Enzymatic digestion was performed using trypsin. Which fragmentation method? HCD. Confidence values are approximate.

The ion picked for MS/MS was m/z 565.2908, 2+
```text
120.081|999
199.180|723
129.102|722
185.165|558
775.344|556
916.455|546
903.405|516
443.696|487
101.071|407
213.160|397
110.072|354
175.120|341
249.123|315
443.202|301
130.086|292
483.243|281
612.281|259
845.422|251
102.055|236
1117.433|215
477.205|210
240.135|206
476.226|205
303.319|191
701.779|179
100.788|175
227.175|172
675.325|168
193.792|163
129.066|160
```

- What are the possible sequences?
  1) LIQYEHNGR (confident, 99%)

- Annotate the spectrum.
  175.120 -> y1; 483.243 -> y4; 612.281 -> y5; 775.344 -> y6; 903.405 -> y7; 227.175 -> b2; 443.202 -> y7-H2O++; 443.696 -> y7-NH3++; 199.180 -> a2; 101.071 -> immonium Q; 102.055 -> immonium E; 110.072 -> immonium H

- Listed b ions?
  b2.